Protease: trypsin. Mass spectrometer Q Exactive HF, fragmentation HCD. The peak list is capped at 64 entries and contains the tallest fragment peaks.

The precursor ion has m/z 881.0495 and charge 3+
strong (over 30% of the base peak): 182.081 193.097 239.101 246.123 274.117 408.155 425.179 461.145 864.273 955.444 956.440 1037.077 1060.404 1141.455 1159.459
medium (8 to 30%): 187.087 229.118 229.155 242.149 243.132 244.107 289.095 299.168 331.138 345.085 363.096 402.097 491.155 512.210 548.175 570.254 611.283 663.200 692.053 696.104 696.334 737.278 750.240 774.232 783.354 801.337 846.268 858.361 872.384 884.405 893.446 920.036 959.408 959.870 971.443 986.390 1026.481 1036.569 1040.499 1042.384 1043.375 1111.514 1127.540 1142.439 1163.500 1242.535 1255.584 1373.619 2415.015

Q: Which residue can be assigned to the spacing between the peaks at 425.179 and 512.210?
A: The distance between the peaks is 87.031, which fits the residue mass of serine (S), 87.032.

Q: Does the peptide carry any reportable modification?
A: Yep: carbamidomethylation on C3 and carbamidomethylation on C13.

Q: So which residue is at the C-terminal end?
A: Y, that is, tyrosine.

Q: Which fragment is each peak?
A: 182.081 (y1), 239.101 (y2), 242.149 (LQ internal), 243.132 (EL internal), 244.107 (WG internal), 246.123 (SW-CO internal), 274.117 (SW internal), 289.095 (C(+57.02)Q internal), 299.168 (LQG internal), 331.138 (SWG internal), 345.085 (b3-H2O), 363.096 (b3), 425.179 (y3), 461.145 (C(+57.02)QGD internal), 491.155 (b4), 512.210 (y4), 548.175 (b5), 611.283 (y5), 663.200 (b6), 750.240 (b7), 846.268 (b9-H2O), 864.273 (b9), 1042.384 (b11-H2O), 1043.375 (b11-NH3), 1060.404 (b11), 1141.455 (b12-H2O), 1142.439 (b12-NH3), 1159.459 (b12)

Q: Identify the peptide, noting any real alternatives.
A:
- DSC(+57.02)QGDSGGPVVC(+57.02)NGELQGIVSWGY (prob. 0.99)

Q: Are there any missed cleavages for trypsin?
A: No.

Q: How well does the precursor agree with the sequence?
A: A theoretical m/z of 881.0480 puts the error at +1.7 ppm.

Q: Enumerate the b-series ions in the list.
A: b3, b4, b5, b6, b7, b9, b11 and b12.